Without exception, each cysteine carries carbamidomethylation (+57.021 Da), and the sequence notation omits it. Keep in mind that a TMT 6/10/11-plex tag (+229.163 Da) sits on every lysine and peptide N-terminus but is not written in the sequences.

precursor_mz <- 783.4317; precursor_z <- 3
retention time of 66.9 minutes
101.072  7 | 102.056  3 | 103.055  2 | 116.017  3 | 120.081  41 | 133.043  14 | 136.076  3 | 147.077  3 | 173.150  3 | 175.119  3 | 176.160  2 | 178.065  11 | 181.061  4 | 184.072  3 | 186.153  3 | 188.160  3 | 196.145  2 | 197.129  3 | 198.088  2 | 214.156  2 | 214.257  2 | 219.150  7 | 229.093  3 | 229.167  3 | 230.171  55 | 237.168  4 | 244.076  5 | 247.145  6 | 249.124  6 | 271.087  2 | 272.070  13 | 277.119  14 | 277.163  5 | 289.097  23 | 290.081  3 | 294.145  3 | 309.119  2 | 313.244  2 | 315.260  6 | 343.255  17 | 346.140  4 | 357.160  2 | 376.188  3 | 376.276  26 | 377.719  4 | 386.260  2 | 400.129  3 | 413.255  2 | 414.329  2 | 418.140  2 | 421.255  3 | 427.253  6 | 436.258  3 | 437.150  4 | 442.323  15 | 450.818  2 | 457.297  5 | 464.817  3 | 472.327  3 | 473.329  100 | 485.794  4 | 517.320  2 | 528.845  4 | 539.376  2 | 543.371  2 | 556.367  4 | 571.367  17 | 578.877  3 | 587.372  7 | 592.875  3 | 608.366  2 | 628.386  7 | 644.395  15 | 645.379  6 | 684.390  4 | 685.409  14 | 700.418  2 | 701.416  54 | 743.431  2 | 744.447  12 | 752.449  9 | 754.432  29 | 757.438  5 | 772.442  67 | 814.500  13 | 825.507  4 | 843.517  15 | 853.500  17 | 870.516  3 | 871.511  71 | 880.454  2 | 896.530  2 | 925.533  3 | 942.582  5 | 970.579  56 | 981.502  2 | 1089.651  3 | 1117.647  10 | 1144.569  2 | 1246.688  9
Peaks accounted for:
376.276 y(1)
473.329 y(2)
237.168 y(2)(2+)
587.372 y(3)
644.395 y(4)
701.416 y(5)
814.500 y(6)
343.255 b(1)
442.323 b(2)
571.367 b(3)
628.386 b(4)
685.409 b(5)
772.442 b(6)
871.511 b(7)
970.579 b(8)
1117.647 b(9)
1246.688 b(10)
684.390 y(5)-NH3
925.533 y(7)-NH3
880.454 y(15)-H2O(2+)
754.432 b(6)-H2O
853.500 b(7)-H2O
315.260 a(1)
414.329 a(2)
543.371 a(3)
744.447 a(6)
843.517 a(7)
942.582 a(8)
1089.651 a(9)
219.150 internal VF-CO
229.093 internal GGN
247.145 internal VF
249.124 internal FE-CO
272.070 internal EC-H2O
277.119 internal FE
289.097 internal CQ
290.081 internal EC
376.188 internal VFE
400.129 internal ECQ-H2O
418.140 internal ECQ
437.150 internal FEC
101.072 imm Q
102.056 imm E
120.081 imm F
133.043 imm C(cam)
230.171 tag ion
Top hit: LVEGGSVVFECQIGGNPK (prob. 0.99)
Modifications: only the fixed ones | Molecular formula: C98[13C]8H172N24[15N]2O31S | Mass error: +5.2 ppm | Bond coverage: 16 of 17 | Taxon: Mus musculus | Neutral mass: 2347.273 Da

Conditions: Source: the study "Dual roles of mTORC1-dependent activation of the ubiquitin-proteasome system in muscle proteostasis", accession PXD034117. organism=Mus musculus. The peptides result from digestion with trypsin. Which instrument? Q Exactive HF.